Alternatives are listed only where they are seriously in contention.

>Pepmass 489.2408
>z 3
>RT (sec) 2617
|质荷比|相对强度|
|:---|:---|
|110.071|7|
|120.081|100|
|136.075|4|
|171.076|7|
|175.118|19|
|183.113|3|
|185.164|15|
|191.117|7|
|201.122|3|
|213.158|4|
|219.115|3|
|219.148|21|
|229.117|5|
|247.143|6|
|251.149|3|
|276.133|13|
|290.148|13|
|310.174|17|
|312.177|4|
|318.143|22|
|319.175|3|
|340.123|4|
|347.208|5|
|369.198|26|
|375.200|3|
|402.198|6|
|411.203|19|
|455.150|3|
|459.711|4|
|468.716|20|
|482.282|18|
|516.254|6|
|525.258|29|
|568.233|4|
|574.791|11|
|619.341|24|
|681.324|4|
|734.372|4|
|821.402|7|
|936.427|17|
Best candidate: [Acetyl]-GAFVIDSDHLGHR, 99%
Monoisotopic mass: 1464.7110 Da
Bonds covered: 11 of 12
Species: Homo sapiens
Precursor neutral mass: 1464.701 Da
Order taken from the database: G1-A2
Annotation:
175.118	y(1) +R
312.177	y(2) +H
369.198	y(3) +G
482.282	y(4) +L
619.341	y(5) +H
310.174	y(5)^2
734.372	y(6) +D
821.402	y(7) +S
411.203	y(7)^2
936.427	y(8) +D
468.716	y(8)^2
525.258	y(9)^2 +I
574.791	y(10)^2 +V
171.076	b(2) +[Acetyl]-GA
318.143	b(3) +F
402.198	y(7)-18^2
459.711	y(8)-18^2
516.254	y(9)-18^2
290.148	a(3)
185.164	internal VI-28
201.122	internal ID-28
213.158	internal VI
219.148	internal FV-28
229.117	internal ID
247.143	internal FV
251.149	internal HL
340.123	internal SDH
455.150	internal DSDH
110.071	immonium H
120.081	immonium F

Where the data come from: Sample source (organism): Homo sapiens. Ions fragmented via HCD.